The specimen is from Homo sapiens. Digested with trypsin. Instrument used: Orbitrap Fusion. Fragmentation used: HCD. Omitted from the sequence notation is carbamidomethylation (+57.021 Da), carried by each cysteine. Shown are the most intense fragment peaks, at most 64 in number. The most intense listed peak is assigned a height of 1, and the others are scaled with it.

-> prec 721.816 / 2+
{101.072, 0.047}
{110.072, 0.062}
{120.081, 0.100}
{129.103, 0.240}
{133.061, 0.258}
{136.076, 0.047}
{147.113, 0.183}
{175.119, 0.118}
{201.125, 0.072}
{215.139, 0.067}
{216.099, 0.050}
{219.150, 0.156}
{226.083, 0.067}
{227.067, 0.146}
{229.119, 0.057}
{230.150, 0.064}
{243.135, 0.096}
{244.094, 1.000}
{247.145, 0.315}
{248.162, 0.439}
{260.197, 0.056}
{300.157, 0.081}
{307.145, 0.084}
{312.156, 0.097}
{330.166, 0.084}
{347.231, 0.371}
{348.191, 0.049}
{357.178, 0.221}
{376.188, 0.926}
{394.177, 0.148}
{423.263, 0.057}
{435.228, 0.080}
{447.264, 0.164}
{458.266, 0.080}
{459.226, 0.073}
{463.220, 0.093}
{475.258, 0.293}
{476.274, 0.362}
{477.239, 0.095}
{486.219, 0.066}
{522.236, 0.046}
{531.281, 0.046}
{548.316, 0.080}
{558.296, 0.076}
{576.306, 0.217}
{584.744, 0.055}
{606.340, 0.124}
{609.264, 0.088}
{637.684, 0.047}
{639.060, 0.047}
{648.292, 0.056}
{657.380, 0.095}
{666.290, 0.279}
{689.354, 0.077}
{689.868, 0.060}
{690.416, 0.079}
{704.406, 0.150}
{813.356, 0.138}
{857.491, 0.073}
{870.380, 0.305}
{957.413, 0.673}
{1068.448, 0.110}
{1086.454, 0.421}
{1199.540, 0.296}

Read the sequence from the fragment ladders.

A neutral mass of 1441.617 Da follows from the precursor at m/z 721.816 with charge 2+.

y ions: C-terminus first, starting mass water plus a proton (19.018):
y1 147.113: +128.095 = K
y2 307.145: +160.032 = C(+57.02)
y3 394.177: +87.032 = S
y4 522.236: +128.059 = Q
y5 609.264: +87.028 = S
y6 666.290: +57.026 = G
y7 813.356: +147.066 = F
y8 870.380: +57.024 = G
y9 957.413: +87.033 = S
y10 1086.454: +129.041 = E
y11 1199.540: +113.086 = L/I
Spacing between the final y ion and MH+: 243.08 = a gap that fits D + Q, or E + N, or G + W (order open)

Reading the b ions from the N-terminus, with a proton (1.007) as the start:
b2 244.094: +243.087 = a gap that fits D + Q, or E + N, or G + W (order open)
b3 357.178: +113.084 = L/I
b4 486.219: +129.041 = E

These singly charged ions give only part of the sequence: (243.087 Da)LESGFGSQSCK. Read L as L or I.

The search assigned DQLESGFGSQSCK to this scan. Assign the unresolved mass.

243.087 = DQ (calculated 243.086)
The whole peptide comes to 1441.614 Da, against 1441.617 measured.

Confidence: very strong, 99%
Explained peaks:
y1 +K: 147.113
y2 +C: 307.145
y3 +S: 394.177
y4 +Q: 522.236
y5 +S: 609.264
y6 +G: 666.290
y7 +F: 813.356
y8 +G: 870.380
y9 +S: 957.413
y10 +E: 1086.454
y11 +L: 1199.540
b2 +DQ: 244.094
b3 +L: 357.178
b4 +E: 486.219
y1-H2O: 129.103
y10-H2O: 1068.448
b2-H2O: 226.083
b2-NH3: 227.067
a2: 216.099
LE-CO internal: 215.139
LE internal: 243.135
LES-H2O internal: 312.156
LES internal: 330.166
immonium Q: 101.072
immonium F: 120.081